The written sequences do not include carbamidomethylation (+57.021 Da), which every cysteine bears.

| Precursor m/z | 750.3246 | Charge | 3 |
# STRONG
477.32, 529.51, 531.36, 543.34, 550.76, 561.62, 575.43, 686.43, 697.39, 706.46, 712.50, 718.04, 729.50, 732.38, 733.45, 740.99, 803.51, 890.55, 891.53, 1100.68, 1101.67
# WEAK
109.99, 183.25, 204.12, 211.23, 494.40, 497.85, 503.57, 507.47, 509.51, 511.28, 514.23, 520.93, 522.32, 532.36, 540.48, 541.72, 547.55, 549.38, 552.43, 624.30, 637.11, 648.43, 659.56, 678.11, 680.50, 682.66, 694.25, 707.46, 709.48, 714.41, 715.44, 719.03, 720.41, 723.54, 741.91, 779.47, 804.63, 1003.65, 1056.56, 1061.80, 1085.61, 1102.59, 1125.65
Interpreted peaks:
1100.68	y10
890.55	y8
1101.67	y10 iso1
531.36	y4
803.51	y7
550.76	y10++
891.53	y8 iso1
575.43	b9++
1003.65	y9
659.56	y5
514.23	b4
1056.56	y18++
680.50	b11++
532.36	y4 iso1
Proposed peptide: HM[Oxidation]DNKEM[Oxidation]CAPLSGSQPVCR (confident, 99%)
Formula: C88H145N29O32S4 | Calculated monoisotopic mass: 2247.9493 Da | Bonds covered: 8 of 18 | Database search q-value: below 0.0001 | Organism: Toxoplasma gondii

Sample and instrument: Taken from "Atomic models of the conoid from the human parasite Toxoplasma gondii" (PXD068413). The sample under study is from Toxoplasma gondii. Digestion of the proteins employed trypsin. Source instrument: Orbitrap Eclipse. Expect fragment mass errors of up to 0.5 m/z.